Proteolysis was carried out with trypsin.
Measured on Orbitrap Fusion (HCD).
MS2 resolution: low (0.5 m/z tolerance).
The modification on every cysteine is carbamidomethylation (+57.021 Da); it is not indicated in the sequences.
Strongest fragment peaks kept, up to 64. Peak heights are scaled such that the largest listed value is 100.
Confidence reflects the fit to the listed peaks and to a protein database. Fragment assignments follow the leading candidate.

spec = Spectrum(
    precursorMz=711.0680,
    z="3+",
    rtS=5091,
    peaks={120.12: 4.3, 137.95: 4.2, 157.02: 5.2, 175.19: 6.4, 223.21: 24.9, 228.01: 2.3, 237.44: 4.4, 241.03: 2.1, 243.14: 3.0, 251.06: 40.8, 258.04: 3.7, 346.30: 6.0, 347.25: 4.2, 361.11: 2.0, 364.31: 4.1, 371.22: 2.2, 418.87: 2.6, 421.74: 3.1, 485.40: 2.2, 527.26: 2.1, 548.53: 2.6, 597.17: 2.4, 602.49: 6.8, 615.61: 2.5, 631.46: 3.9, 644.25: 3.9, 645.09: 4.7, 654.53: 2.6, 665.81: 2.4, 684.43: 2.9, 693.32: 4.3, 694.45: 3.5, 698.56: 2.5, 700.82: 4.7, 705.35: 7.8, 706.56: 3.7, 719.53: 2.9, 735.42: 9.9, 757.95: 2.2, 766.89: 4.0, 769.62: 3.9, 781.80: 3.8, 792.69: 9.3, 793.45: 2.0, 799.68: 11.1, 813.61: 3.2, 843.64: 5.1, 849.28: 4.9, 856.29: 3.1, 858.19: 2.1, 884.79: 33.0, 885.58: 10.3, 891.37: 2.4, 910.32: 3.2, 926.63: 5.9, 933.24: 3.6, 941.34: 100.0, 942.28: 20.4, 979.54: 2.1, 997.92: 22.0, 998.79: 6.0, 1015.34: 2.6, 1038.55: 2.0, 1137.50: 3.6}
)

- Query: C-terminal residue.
  That is arginine (R).

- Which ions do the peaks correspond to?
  {"175.19": "y1 +R", "843.64": "y7", "799.68": "y14^2+", "884.79": "y16^2+ +GI", "941.34": "y17^2+ +L", "997.92": "y18^2+ +L", "251.06": "b2 +HL", "364.31": "b3 +L", "645.09": "b12^2+", "858.19": "b16^2+", "346.30": "b3-H2O", "792.69": "b15-H2O^2+", "223.21": "a2"}

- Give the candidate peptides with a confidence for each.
  HLLGIEGLSRPDIEALLER (99%)